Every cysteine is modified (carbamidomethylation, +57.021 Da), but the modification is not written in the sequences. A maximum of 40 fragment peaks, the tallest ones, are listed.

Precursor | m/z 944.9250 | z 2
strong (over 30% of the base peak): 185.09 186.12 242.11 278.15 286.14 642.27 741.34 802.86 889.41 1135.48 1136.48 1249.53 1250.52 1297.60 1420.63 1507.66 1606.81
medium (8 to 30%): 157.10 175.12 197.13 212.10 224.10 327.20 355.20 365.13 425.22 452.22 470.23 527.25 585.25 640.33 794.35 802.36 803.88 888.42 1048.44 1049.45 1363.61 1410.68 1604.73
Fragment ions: 224.10 -> int. PSG-H2O | 242.11 -> int. PSG | 278.15 -> y2+ | 286.14 -> b3+ | 355.20 -> int. PSGL | 365.13 -> int. GCF | 425.22 -> y3+ | 452.22 -> b5-H2O+ | 470.23 -> b5+ | 527.25 -> b6+ | 585.25 -> y4+ | 640.33 -> b7+ | 642.27 -> y5+ | 741.34 -> y6+ | 802.36 -> y14++ | 888.42 -> y7+ | 1048.44 -> y8+ | 1135.48 -> y9+ | 1249.53 -> y10+
Assignment: LGDPSGLNSCFVGCFMK
Assignment confidence: 0.99
Mods: only the fixed ones
Elemental formula: C81H125N21O25S3
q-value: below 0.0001

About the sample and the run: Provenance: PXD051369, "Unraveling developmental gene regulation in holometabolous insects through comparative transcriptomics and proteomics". The biological material was derived from Bombyx mori. The sample: material: whole animal; time: pupa, day 3 post-pupation; stage: pupa. Digest: trypsin. Fragmentation: HCD; instrument: Orbitrap Exploris 480.